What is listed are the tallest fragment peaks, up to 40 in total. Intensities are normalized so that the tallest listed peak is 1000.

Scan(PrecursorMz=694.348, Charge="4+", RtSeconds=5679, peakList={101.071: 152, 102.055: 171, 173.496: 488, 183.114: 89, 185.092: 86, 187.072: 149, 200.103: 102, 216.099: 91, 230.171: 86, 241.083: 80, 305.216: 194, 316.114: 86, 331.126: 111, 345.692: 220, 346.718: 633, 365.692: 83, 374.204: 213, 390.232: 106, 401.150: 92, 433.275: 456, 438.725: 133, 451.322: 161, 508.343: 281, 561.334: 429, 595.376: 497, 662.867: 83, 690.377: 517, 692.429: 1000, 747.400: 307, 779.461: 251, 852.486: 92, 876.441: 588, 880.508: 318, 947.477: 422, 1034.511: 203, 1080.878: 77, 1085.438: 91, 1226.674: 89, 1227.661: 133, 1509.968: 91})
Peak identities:
451.322 → y1
508.343 → y2
595.376 → y3
692.429 → y4
346.718 → y4(2+)
779.461 → y5
390.232 → y5(2+)
880.508 → y6
433.275 → b1
561.334 → b2
690.377 → b3
747.400 → b4
876.441 → b5
947.477 → b6
1034.511 → b7
185.092 → internal-SP
187.072 → internal-EG
200.103 → internal-AQ
216.099 → internal-SQ
316.114 → internal-EGE
331.126 → internal-SQD
101.071 → imm. Q
102.055 → imm. E
305.216 → intact tag
Peptide call: [TMTpro]-QQEGEASSQDMTAQVTSPSGK[TMTpro] [99%]
Elemental formula: C101[13C]14H190N28[15N]4O44S | Bonds covered: 13 of 20 | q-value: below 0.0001 | Order taken from the database: S8-V15

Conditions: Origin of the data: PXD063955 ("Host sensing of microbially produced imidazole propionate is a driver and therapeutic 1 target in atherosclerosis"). The sample was taken from Mus musculus. The protease here was trypsin. Instrument: Orbitrap Fusion, HCD.